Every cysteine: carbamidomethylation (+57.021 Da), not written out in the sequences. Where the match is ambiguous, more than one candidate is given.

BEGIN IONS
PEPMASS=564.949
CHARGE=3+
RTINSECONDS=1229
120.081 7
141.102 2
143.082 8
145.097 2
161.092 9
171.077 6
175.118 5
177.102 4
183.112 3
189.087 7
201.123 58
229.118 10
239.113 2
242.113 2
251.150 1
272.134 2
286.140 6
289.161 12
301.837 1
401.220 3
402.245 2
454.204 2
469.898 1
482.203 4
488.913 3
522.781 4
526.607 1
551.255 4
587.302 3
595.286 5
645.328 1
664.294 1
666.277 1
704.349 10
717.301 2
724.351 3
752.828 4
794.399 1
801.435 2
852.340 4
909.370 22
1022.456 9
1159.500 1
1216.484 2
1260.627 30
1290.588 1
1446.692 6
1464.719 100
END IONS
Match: DLGFSEKDRNENIR
P(correct): 95%
Close rivals: nothing close
Calculated monoisotopic mass: 1691.8227 Da
Intensity explained: 66%
Backbone bonds with an ion: 10 of 13
Protein match: Adenylyl-sulfate kinase (SMACR_08456, A0A8S8ZC33)
Protein positions: 70-83
Order not fixed by the main ion series: K7-D8, N10-E11, N12-I13
Fragment ions: {"Imm-F": 120.081, "y1": 175.118, "a2": 201.123, "b2": 229.118, "int. DR": 272.134, "b3": 286.140, "y6^2": 401.220, "y3": 402.245, "y12^3": 488.913, "y8^2": 522.781, "y13^3": 526.607, "y9^2": 587.302, "y5": 645.328, "y11^2": 704.349, "y12-NH3^2": 724.351, "y6": 801.435, "y10": 1260.627, "y12": 1464.719}

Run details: Organism of origin: Sordaria macrospora. Experimental condition: strain: R19027 (wild type); genotype: wild type; genome: PRJNA391581; material: mycelium; time: 7 days; medium: BMM liquid medium; method: trypsin digestion, pH 8. Enzyme used for proteolysis: trypsin.